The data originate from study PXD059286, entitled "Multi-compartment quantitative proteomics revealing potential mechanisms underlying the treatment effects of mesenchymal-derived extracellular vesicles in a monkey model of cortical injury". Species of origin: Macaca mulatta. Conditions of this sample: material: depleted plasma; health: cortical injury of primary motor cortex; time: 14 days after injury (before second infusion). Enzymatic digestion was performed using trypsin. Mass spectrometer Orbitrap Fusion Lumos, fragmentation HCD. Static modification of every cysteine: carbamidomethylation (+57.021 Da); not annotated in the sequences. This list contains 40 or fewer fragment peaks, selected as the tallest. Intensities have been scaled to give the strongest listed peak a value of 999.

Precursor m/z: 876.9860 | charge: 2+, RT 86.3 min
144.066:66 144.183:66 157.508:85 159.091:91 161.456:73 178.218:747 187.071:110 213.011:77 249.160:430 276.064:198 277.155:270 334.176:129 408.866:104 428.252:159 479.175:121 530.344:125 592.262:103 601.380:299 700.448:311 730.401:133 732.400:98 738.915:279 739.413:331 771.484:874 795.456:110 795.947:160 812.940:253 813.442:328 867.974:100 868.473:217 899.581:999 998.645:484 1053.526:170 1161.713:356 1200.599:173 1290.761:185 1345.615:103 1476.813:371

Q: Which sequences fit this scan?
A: YLGEEYVKAVANLRK
Posterior probability: 99%

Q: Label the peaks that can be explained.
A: [(187.071, "int(GE)"), (249.160, "a2"), (277.155, "b2"), (334.176, "b3"), (479.175, "int(GEEY)"), (530.344, "y4"), (592.262, "b5"), (601.380, "y5"), (700.448, "y6"), (730.401, "y13-NH3++"), (738.915, "y13++"), (739.413, "y13++ isotope"), (771.484, "y7"), (795.456, "y14++"), (868.473, "precursor-NH3++"), (899.581, "y8"), (998.645, "y9"), (1053.526, "b9"), (1161.713, "y10"), (1290.761, "y11"), (1476.813, "y13")]

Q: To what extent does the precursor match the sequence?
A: Theoretical m/z 876.9858; mass error +0.2 ppm.

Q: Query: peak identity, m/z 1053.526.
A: Peak m/z 1053.526 -> b9: the first 9 residues (YLGEEYVKA), charge 1+.